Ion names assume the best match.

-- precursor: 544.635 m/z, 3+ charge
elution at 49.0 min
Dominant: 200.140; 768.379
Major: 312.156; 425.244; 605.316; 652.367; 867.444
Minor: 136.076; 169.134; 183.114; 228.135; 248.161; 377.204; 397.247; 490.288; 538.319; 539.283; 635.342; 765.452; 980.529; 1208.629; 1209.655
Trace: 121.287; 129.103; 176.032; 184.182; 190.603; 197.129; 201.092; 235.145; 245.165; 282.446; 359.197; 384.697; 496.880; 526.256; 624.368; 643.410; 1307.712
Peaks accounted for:
- y2, 248.161
- y3, 377.204
- y4, 490.288
- y5, 605.316
- y6, 768.379
- y6^2, 384.697
- y7, 867.444
- y8, 980.529
- y11, 1307.712
- b2, 228.135
- b5, 539.283
- b6, 652.367
- b7, 765.452
- y1-18, 129.103
- y3-18, 359.197
- b6-17, 635.342
- a2, 200.140
- a6, 624.368
- PV-28 internal, 169.134
- PV internal, 197.129
- PVD internal, 312.156
- imm. Y, 136.076
Best match: NLPVDLLVYDLETK (almost certain, 99%)
Chemical formula: C75H122N16O24; Theoretical neutral mass: 1630.8818 Da; Explained intensity: 78%; From protein: Dipeptidyl-peptidase IV (Celly_3275, F0RF75); Species: Cellulophaga lytica; Residues whose order the peaks leave open: N1-L2, V4-D5, T13-K14

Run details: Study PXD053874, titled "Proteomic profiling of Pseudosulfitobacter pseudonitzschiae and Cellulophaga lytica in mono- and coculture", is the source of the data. Organisms in this study: Cellulophaga lytica and Pseudosulfitobacter pseudonitzschiae. The protease used was trypsin. Mass spectrometer Orbitrap Exploris 480, fragmentation HCD.